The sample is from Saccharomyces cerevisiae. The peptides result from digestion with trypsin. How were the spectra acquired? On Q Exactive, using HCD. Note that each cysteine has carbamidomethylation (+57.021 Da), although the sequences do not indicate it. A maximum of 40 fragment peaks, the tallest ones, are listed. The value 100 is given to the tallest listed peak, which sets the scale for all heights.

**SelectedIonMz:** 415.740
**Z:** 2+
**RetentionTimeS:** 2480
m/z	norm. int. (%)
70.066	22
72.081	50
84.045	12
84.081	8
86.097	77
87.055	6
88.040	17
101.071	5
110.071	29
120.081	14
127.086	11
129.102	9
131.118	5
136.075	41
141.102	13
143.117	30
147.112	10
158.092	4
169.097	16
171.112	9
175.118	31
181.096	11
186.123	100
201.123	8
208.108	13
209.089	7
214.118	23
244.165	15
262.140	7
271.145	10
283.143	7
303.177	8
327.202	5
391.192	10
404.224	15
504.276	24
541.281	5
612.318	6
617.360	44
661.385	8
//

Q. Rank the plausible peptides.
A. NVLLTDR, probability 0.98

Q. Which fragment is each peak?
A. imm(V) at 72.081 | imm(L/I) at 86.097 | a1 at 87.055 | imm(D) at 88.040 | y1-NH3 at 158.092 | y1 at 175.118 | a2 at 186.123 | b2 at 214.118 | b3 at 327.202 | y3 at 391.192 | y4 at 504.276 | y5 at 617.360

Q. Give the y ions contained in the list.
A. y1, y3, y4 and y5.

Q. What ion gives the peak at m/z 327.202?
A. The peak at m/z 327.202 is the ion b3, which here means the first 3 residues (NVL), charge 1+.

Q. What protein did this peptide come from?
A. Protein TMA108 (TMA108, P40462), residues 549 to 555.

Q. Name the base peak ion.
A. Peak at m/z 186.123, assigned a2: the first 2 residues (NV), charge 1+, minus CO.